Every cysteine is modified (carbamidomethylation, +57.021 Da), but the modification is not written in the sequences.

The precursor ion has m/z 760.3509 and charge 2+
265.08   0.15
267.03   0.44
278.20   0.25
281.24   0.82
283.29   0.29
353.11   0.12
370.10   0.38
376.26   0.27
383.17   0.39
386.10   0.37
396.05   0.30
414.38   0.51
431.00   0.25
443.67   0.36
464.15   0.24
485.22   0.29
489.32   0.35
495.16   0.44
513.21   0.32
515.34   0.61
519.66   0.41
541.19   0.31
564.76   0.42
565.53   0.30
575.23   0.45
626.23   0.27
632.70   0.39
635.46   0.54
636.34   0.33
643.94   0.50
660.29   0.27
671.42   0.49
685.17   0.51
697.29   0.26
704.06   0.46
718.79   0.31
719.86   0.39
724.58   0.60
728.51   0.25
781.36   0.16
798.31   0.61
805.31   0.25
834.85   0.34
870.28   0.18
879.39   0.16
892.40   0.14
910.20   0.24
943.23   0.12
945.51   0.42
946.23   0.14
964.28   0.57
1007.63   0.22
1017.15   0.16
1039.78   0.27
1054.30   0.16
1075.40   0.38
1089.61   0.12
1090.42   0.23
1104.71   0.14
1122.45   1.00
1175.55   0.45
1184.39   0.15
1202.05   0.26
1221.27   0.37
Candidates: {"GIQVGTEIM(+15.99)SGPEAD": "99%"}
Modified residues: oxidation on M9; Precursor mass error: +0.0 ppm; Intensity explained: 21%; Bonds covered: 7 of 14; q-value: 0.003; Species: Bacillus subtilis; Observed mass: 1518.687 Da; Peptide ends: one end was not made by the enzyme; Order not fixed by the main ion series: G1-Q3, G5-T6, S10-G11, P12-D15
Labelled peaks: y(4) (431.00) | y(6) (575.23) | b(7) (685.17) | b(8)-NH3 (781.36) | b(8) (798.31) | b(9) (945.51) | y(9)-H2O (946.23) | y(9) (964.28) | b(11) (1089.61) | y(11) (1122.45) | y(12) (1221.27)

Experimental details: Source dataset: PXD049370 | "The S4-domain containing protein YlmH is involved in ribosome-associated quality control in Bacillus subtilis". Organism of origin: Bacillus subtilis subsp. subtilis str. 168. Sample details: strain: 168; material: cells; medium: LB; extract: anti-FLAG affinity pull-down, in-gel tryptic digest. Cleavage enzyme: trypsin. The data come from Q Exactive Plus. Fragment masses are of low resolution, good to about 0.5 m/z.